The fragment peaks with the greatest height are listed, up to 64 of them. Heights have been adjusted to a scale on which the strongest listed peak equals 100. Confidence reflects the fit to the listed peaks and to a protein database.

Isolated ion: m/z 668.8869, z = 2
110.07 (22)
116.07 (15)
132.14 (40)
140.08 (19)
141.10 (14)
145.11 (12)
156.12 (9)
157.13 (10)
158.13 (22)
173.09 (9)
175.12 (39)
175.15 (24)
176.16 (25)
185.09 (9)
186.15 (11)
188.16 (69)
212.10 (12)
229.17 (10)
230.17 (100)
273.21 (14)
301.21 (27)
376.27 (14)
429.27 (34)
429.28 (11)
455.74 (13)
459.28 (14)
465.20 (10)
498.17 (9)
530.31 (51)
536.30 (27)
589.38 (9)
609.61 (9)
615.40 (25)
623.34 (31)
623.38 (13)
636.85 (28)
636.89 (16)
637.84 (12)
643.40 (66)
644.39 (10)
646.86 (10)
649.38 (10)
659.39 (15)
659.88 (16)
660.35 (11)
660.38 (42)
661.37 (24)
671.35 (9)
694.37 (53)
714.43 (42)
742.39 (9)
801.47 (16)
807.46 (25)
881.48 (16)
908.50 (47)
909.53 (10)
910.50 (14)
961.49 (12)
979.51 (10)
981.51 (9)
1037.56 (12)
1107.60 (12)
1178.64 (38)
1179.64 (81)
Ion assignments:
ion	m/z
tag ion	230.17
a1	273.21
b1	301.21
y1	376.27
b2	429.27
b3	530.31
y2	536.30
a4	615.40
y3	623.34
b4	643.40
precursor-H2O(2+)	659.88
precursor-NH3(2+)	660.38
y4	694.37
b5	714.43
b6	801.47
y5	807.46
y6	908.50
b7	961.49
Leading candidate: [TMT6plex]-AQTLASC[Carbamidomethyl]K[TMT6plex]
Estimated probability: 99%
Calculated mass: 1335.7586 Da; Explained intensity: 44%; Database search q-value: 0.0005

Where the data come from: Conditions of this sample: organism: Haematococcus pluvialis; material: extracellular vesicles from culture medium; treatment: high light (350 µmol/m2/s) and sodium acetate (45 mM) stress; extract: exosome protein extraction kit, tryptic peptides; method: TMT labelling, HPLC fractionation, LC-MS/MS. Protein digestion was performed with trypsin.